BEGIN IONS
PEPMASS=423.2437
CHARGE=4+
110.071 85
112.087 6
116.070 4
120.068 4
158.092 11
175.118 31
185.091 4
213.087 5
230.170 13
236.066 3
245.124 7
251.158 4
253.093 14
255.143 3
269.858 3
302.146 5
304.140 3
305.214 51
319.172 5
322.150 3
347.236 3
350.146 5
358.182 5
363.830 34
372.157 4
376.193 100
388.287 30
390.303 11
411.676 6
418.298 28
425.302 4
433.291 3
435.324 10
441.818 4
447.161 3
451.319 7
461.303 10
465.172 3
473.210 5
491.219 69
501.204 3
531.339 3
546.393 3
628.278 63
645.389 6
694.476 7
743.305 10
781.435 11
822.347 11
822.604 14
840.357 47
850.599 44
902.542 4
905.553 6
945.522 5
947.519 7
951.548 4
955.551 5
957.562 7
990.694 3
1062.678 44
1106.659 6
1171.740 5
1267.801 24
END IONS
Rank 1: [TMTpro]-LK[TMTpro]PDHDGGSR
Probability: 99%
Competing matches: none in contention
PTMs: a TMTpro tag on the N-terminus and a TMTpro tag on K2 | Molecular formula: C60[13C]14H122N18[15N]4O22 | Theoretical neutral mass: 1688.9455 Da | Mass error: +0.1 ppm | Intensity explained: 73% | From protein: Titin (Ttn, A2ASS6) | Protein positions: 30356-30365 | Measured neutral mass: 1688.946 Da | Order taken from the database: G8-S9
Assignments: y4 376.193; H immonium 110.071; y5 491.219; y6 628.278; intact tag 305.214; y8 840.357; b4 1062.678; b2 850.599; y1 175.118; b1 418.298; a2 822.604; internal-DH 253.093; y1-NH3 158.092; y8-H2O 822.347; a1 390.303; y7 743.305; y2-NH3 245.124; R-NH3 immonium 112.087; internal-K[TMTpro]PD 645.389; y8-H2O++ 411.676; y3 319.172; internal-PD 213.087; internal-PDH 350.146; y4-H2O 358.182; y5-H2O 473.210; y3-NH3 302.146; y7++ 372.157; internal-PD-CO 185.091; internal-PDHD 465.172

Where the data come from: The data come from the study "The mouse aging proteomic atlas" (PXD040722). Origin (species): Mus musculus. Sample conditions: strain: C57BL/6J; genotype: wild type; mixed in run: ages 6, 15, 24 and 30 months. Proteolysis was carried out with trypsin. Instrument of acquisition: Orbitrap Fusion Lumos.